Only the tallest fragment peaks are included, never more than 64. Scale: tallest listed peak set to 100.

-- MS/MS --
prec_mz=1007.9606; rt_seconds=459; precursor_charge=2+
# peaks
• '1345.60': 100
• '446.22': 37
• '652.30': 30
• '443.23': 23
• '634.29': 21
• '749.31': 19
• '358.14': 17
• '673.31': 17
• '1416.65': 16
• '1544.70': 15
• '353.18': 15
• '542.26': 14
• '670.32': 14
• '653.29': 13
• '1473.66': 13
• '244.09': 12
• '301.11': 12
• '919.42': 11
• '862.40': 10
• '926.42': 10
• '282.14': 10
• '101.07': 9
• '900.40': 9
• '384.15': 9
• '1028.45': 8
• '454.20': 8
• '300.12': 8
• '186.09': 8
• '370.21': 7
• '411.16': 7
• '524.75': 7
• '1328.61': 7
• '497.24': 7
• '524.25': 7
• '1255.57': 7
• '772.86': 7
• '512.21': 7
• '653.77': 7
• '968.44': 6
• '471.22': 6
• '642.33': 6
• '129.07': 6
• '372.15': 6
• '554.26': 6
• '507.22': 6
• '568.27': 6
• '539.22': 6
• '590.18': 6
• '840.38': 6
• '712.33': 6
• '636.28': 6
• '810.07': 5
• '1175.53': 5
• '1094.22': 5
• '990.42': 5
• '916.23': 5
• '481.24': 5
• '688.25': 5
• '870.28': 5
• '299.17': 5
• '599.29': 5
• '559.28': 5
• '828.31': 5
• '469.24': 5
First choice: GDQGLAGAP[+15.9949]GQQGLDGMP[+15.9949]GEK
Chance of being right: 75%
Ion assignments:
  101.07 imm(Q)
  129.07 internal AG
  186.09 internal QG
  244.09 internal DQ
  299.17 internal QGL
  300.12 internal P[+15.9949]GE
  301.11 b3
  358.14 b4
  370.21 internal QGLA
  443.23 a5
  446.22 y4
  454.20 b5-NH3
  471.22 b5
  542.26 b6
  634.29 y6
  652.30 b8-H2O
  653.29 b8-NH3
  670.32 b8
  673.31 y13++
  749.31 y7
  772.86 y16++
  840.38 b10
  862.40 y8
  919.42 y9
  968.44 b11
  1175.53 y11
  1345.60 y13
  1416.65 y14
  1473.66 y15
  1544.70 y16

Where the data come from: The sample originates from Drosophila melanogaster. Sample details: material: cells. Proteolysis: trypsin. The mass spectrometer used was Q Exactive HF, with HCD as the fragmentation method.